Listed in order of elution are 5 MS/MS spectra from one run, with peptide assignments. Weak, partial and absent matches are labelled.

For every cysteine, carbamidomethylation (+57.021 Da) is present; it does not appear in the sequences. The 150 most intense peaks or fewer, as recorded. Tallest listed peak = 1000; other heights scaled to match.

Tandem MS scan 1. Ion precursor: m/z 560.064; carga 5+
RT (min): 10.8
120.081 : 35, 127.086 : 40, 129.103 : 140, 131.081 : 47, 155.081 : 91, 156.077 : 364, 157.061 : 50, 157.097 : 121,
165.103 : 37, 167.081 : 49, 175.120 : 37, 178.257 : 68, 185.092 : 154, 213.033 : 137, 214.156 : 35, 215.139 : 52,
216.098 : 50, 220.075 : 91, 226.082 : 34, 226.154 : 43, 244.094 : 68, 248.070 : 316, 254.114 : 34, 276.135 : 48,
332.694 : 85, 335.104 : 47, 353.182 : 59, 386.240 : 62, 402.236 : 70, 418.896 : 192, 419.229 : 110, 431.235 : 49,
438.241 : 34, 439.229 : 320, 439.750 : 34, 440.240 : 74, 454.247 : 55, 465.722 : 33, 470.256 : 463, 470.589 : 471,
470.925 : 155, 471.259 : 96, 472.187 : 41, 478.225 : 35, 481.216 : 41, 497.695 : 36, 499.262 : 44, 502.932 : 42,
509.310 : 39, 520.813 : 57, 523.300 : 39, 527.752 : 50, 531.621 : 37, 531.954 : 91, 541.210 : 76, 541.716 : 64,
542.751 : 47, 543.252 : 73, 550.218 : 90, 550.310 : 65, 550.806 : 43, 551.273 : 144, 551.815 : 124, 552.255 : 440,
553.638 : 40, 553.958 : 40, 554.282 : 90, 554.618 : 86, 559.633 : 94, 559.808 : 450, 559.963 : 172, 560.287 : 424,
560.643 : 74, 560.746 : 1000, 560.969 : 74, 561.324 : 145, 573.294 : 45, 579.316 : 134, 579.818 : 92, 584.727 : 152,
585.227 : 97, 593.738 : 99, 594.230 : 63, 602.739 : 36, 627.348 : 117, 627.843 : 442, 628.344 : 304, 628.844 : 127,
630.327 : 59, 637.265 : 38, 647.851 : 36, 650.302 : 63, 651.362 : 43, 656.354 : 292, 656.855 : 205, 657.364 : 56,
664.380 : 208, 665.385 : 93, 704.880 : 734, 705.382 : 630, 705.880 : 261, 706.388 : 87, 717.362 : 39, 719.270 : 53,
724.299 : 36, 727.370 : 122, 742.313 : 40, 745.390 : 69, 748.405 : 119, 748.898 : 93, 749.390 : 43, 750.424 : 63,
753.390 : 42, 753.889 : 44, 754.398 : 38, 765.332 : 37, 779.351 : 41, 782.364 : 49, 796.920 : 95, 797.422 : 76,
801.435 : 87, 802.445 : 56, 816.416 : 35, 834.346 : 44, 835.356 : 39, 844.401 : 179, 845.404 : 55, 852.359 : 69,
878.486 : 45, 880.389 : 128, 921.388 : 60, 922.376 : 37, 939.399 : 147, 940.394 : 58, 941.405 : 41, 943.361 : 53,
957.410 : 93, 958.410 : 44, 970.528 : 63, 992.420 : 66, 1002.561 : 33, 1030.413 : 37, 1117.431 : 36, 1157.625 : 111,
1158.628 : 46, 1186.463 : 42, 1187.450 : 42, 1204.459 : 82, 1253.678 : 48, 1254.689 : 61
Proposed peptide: SCSQAGHAGSSSSPSPGPPMKHPKPSVH (prob. 99%)
Calculated monoisotopic mass: 2795.2868 Da
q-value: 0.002
Precursor neutral mass: 2795.284 Da
Peak annotations:
ion	m/z
int PG-CO	127.086
int PG	155.081
y1	156.077
int SP-CO	157.097
int SP-H2O	167.081
int SP	185.092
int SQ	216.098
a2	220.075
int PK	226.154
b2	248.070
y6 2+	332.694
b3	335.104
y11 3+	418.896
y11 3+ isotope	419.229
y4	439.229
int PPMK	454.247
y13 3+	470.256
y13 3+ isotope	470.589
y13 3+ 2nd isotope	470.925
y13 3+ 3rd isotope	471.259
b10 2+	472.187
y14 3+	499.262
int PKPSV	509.310
y15 3+	531.621
b12-H2O 2+	550.218
y10 2+	579.316
y10 2+ isotope	579.818
b13-H2O 2+	593.738
b13-NH3 2+	594.230
b13 2+	602.739
y11 2+	627.843
y11 2+ isotope	628.344
y11 2+ 2nd isotope	628.844
y12-NH3 2+	647.851
y12 2+	656.354
y12 2+ isotope	656.855
y6	664.380
y6 isotope	665.385
y13 2+	704.880
y13 2+ isotope	705.382
y13 2+ 2nd isotope	705.880
y13 2+ 3rd isotope	706.388
y14 2+	748.405
y15 2+	796.920
y15 2+ isotope	797.422
y7	801.435
y7 isotope	802.445
b10	943.361
b11	1030.413
b12	1117.431
y10	1157.625
y10 isotope	1158.628
b13-H2O	1186.463
b13-NH3	1187.450
b13	1204.459
y11	1254.689

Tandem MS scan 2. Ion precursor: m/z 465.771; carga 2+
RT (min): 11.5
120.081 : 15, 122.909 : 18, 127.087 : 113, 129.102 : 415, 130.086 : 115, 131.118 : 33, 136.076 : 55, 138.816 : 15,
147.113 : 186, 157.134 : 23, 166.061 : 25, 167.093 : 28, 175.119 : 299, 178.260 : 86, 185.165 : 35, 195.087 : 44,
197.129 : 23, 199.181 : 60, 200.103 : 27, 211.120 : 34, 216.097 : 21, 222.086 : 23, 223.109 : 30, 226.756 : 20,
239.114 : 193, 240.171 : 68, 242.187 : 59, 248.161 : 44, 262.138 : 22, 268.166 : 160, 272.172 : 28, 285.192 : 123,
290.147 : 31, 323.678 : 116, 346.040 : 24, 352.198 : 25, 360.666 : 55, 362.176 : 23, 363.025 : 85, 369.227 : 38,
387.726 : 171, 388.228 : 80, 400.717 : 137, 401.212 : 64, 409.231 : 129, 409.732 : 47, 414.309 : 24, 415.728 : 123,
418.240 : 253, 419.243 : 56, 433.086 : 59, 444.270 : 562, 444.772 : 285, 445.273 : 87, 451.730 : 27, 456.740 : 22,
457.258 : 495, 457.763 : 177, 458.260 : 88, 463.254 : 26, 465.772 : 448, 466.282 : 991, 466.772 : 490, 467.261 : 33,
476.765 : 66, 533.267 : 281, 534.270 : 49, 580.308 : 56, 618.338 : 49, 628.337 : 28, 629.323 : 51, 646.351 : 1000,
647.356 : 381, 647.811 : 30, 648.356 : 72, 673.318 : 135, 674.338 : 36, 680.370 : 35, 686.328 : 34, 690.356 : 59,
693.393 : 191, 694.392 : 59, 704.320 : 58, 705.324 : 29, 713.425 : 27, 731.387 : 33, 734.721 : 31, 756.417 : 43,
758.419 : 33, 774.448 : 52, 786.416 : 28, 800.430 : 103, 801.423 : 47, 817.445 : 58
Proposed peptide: LK(+43.01)LDKDR (prob. 85%) / (+43.01)-LKLDKDR (prob. 5%)
Calculated monoisotopic mass: 929.5294 Da
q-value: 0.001
Precursor neutral mass: 929.527 Da
Peak annotations, assuming the first:
ion	m/z
y1	175.119
b2-NH3	268.166
b2	285.192
y2	290.147
y5 2+	323.678
y6-NH3 2+	400.717
y3-NH3	401.212
y6 2+	409.231
y6 2+ isotope	409.732
y3	418.240
y3 isotope	419.243
precursor-NH3 2+	457.258
precursor-NH3 2+ isotope	457.763
precursor-NH3 2+ 2nd isotope	458.260
precursor 2+	465.772
y4	533.267
y4 isotope	534.270
y5-H2O	628.337
y5-NH3	629.323
y5	646.351
y5 isotope	647.356
y5 2nd isotope	648.356
b6	756.417
y6-NH3	800.430
y6	817.445

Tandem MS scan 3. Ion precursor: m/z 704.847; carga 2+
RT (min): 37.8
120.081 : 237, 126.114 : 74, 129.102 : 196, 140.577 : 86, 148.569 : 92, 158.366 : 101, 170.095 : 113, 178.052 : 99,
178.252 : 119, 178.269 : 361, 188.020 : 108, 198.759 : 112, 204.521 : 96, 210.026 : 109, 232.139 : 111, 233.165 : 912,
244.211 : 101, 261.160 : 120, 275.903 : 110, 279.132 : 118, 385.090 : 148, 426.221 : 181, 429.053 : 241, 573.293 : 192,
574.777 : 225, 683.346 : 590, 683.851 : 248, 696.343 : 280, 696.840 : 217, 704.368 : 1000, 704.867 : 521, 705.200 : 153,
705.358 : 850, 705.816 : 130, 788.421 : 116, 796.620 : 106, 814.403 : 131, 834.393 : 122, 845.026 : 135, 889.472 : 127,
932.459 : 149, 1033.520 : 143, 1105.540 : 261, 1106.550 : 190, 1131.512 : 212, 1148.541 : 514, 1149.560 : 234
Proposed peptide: FIDTTSK(+43.01)FGHGR (prob. 30%)
Precursor neutral mass: 1407.679 Da
Peak annotations:
ion	m/z
immonium F	120.081
y2	232.139
a2	233.165
b2	261.160
y4	426.221
y5	573.293
y10 2+	574.777
precursor-NH3 2+	696.343
precursor-NH3 2+ isotope	696.840
y7-NH3	814.403
y8	932.459
y9	1033.520
y10-NH3	1131.512
y10	1148.541

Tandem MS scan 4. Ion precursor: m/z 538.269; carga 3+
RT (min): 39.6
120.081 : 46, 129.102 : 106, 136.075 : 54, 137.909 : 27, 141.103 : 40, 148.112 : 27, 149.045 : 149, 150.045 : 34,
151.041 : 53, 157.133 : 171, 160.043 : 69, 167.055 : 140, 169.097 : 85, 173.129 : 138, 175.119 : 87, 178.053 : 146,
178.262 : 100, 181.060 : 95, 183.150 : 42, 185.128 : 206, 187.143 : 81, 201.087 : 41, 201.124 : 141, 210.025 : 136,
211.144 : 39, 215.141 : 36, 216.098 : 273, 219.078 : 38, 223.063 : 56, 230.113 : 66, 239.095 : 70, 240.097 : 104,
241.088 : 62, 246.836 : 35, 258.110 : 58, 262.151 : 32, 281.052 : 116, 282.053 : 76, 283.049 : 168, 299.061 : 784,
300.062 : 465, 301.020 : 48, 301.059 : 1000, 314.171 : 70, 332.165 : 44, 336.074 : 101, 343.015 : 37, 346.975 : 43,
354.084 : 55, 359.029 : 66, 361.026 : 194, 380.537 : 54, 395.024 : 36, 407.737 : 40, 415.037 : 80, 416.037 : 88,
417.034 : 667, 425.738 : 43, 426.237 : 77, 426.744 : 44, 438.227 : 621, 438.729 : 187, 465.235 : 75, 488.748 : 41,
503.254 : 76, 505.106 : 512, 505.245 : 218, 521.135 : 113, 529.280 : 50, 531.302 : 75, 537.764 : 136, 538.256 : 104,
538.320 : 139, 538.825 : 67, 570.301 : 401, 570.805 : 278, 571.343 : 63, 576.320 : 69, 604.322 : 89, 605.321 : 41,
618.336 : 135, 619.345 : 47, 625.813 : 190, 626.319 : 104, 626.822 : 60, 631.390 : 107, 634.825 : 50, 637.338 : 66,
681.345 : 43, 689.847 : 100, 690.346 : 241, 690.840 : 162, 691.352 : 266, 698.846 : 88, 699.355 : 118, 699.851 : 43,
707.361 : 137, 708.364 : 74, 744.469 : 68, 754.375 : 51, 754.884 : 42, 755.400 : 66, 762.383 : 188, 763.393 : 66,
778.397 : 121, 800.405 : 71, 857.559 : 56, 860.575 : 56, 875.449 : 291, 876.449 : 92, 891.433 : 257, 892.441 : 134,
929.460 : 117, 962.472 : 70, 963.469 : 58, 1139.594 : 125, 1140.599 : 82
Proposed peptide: SQQEPLSSHSGLWR as its M+1 isotope (prob. 99%)
Calculated monoisotopic mass: 1610.7801 Da
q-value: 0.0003
Precursor neutral mass: 1611.785 Da (M+1 peak)
Peak annotations:
ion	m/z
y1	175.119
b2	216.098
y8 2+	465.235
y4	531.302
y10 2+	570.301
y10 2+ isotope	570.805
y5	618.336
y5 isotope	619.345
y11-H2O 2+	625.813
y11-H2O 2+ isotope	626.319
y11-H2O 2+ 2nd isotope	626.822
y11 2+	634.825
y12-H2O 2+	689.847
y12-NH3 2+	690.346
y12 2+	698.846
y13-NH3 2+	754.375
y6	755.400
y8	929.460
y10	1139.594
y10 isotope	1140.599

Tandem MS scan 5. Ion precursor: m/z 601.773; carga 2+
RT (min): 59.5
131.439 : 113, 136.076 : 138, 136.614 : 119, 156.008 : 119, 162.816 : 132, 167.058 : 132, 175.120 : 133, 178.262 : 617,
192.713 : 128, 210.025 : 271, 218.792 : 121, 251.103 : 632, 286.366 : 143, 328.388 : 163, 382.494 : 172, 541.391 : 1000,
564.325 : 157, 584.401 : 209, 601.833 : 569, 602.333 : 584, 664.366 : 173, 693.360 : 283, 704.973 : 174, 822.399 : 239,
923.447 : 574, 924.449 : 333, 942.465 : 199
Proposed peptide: DYTEEEIFR as its M+1 isotope (prob. 99%)
Calculated monoisotopic mass: 1200.5299 Da
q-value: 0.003
Precursor neutral mass: 1201.531 Da (M+1 peak)
Peak annotations:
ion	m/z
immonium Y	136.076
y1	175.120
a2	251.103
y4	564.325
y5	693.360
y6	822.399
y7	923.447
y7 isotope	924.449

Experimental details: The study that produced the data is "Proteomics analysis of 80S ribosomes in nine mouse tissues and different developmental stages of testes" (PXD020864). Sample origin: Mus musculus. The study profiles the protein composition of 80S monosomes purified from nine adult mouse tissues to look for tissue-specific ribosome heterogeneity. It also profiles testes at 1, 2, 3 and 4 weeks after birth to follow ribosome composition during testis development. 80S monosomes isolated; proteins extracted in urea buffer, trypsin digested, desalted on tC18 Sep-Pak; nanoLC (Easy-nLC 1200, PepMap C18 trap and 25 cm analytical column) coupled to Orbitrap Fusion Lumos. Sample conditions: material: testis; time: 4 weeks postnatal; extract: 80S ribosome (monosome) proteins. Protease: trypsin. These are HCD spectra acquired on Orbitrap Fusion Lumos.